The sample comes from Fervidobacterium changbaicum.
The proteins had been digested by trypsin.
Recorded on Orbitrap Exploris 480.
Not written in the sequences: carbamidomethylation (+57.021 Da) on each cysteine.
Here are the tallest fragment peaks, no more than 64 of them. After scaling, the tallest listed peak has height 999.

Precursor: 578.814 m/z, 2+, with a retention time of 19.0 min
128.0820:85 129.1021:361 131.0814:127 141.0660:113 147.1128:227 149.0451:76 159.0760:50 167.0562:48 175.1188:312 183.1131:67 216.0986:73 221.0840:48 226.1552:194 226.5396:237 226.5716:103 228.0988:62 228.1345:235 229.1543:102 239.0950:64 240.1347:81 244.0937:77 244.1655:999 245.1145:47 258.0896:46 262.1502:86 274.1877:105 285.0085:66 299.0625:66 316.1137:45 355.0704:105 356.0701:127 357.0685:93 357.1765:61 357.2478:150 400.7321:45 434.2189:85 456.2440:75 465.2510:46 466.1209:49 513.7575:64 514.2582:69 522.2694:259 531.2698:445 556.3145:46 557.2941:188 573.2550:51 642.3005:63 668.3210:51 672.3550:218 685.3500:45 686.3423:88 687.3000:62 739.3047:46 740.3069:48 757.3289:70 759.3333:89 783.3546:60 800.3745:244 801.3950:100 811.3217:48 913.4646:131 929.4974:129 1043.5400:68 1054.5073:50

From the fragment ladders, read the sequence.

The neutral mass of the precursor (m/z 578.814, 2+) is 1155.613 Da.

The y ladder begins at 19.018 (water plus a proton) and is read from the C-terminus:
y1 147.1128: +128.0950 = K
y2 244.1655: +97.0527 = P
y3 357.2478: +113.0823 = L/I
y? 672.3550: +315.1072 = a gap, perhaps E + W
y? 929.4974: +257.1424 = a gap, perhaps E + K, or R + T
y? 1043.5400: +114.0426 = N
Gap from the last y ion to MH+: 113.08 = L/I

b ladder, starting at 1.007 for a proton, read from the N-terminus:
b2 228.1345: +227.1272 = a gap, perhaps A + R, or L/I + N, or Q + V
b3 357.1765: +129.0420 = E
b5 556.3145: +199.1380 = a gap, perhaps A + K
b6 685.3500: +129.0355 = E
b7 800.3745: +115.0245 = D
b8 913.4646: +113.0901 = L/I
What is left from the last b ion to MH+ less water: 225.15 = a gap, perhaps K + P

b 357.1765 plus y 672.3550 differs from the neutral mass plus two protons by 128.10 = K
b 556.3145 plus y 672.3550 differs from the neutral mass plus two protons by 71.04 = A

The peptide assignment is INEKAEDIPK, for which the calculated mass is 1155.614 Da. The ladders do not distinguish L from I.

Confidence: very strong
Peaks accounted for:
ion	m/z
y1-H2O	129.10
y1	147.11
internal-NE-CO	216.10
y2-H2O	226.16
b2	228.13
internal-NE	244.09
y2	244.17
internal-AED	316.11
b3	357.18
y3	357.25
y7²⁺	400.73
y8-H2O²⁺	456.24
y8²⁺	465.25
y9-NH3²⁺	513.76
y9-NH3²⁺ M+1	514.26
y9²⁺	522.27
b5	556.31
b6-NH3	668.32
y6	672.36
b6	685.35
b7-NH3	783.35
b7	800.37
b8	913.46
y8	929.50
y9	1043.54